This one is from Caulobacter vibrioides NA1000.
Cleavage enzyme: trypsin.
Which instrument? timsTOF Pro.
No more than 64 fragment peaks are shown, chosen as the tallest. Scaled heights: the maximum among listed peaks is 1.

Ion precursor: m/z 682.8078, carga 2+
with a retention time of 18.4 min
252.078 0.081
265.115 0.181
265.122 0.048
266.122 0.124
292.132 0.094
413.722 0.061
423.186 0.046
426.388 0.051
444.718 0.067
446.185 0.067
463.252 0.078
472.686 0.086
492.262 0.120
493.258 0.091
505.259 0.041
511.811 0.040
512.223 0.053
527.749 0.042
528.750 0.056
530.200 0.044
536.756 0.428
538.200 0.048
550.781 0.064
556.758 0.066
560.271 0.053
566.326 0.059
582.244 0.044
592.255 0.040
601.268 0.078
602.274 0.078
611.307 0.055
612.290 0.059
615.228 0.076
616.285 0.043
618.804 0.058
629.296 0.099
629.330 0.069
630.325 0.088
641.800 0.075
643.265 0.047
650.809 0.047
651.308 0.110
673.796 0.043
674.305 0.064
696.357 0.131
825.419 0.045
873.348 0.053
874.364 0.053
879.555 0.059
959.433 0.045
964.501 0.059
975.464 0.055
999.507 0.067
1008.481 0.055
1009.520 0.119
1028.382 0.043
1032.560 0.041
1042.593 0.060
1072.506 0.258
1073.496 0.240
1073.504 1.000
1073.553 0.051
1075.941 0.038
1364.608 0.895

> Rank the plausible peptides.
YEPSGAMHGIM(ox)R (very strong)

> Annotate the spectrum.
mz,ion
265.115,a2
444.718,y8 2+
492.262,y4
527.749,y10-H2O 2+
536.756,y10 2+
601.268,y11 2+
612.290,y5-NH3
629.330,y5
650.809,precursor-CH4SO 2+
673.796,precursor-H2O 2+
674.305,precursor-NH3 2+
873.348,b8
975.464,y9
1072.506,y10
1364.608,precursor

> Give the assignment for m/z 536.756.
m/z 536.756 = y10 2+; the last 10 residues (PSGAMHGIMR), charge 2+.